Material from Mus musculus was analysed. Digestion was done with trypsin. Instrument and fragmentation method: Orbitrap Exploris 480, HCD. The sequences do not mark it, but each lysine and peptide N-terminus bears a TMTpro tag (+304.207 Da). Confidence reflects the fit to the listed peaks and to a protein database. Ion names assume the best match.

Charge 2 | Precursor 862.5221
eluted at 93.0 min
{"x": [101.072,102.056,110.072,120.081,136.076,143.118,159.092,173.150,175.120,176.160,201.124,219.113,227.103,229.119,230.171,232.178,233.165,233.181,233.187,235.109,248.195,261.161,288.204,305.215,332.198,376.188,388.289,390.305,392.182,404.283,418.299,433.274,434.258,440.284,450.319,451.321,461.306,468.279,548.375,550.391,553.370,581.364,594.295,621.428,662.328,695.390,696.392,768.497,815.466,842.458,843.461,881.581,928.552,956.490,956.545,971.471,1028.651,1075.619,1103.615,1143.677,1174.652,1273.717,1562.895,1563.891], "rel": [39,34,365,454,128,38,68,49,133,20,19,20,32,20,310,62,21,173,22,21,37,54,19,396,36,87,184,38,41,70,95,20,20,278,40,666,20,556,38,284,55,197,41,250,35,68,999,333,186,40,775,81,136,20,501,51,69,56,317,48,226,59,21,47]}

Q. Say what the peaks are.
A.
mz,ion
120.081,imm F
136.076,imm Y
201.124,LD-CO internal
219.113,FA internal
229.119,LD internal
233.165,FI-CO internal
261.161,FI internal
305.215,whole tag
332.198,IFA internal
376.188,LDF internal
440.284,a1
451.321,y1
468.279,b1
550.391,y2
553.370,a2
581.364,b2
621.428,y3
696.392,b3
768.497,y4
815.466,a4
843.461,b4
881.581,y5
928.552,a5
956.545,b5
1028.651,y6
1075.619,a6
1103.615,b6
1143.677,y7
1174.652,b7
1273.717,b8

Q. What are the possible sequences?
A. YLDFIFAVK [near certain]

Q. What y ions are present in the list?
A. y1, y2, y3, y4, y5, y6 and y7.

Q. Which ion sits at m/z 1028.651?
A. Peak m/z 1028.651 -> y6: the last 6 residues (FIFAVK), charge 1+.

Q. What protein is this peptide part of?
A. Lysosome-associated membrane glycoprotein 2 (Lamp2, P17047), residues 286 to 294.

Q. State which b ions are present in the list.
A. b1, b2, b3, b4, b5, b6, b7 and b8.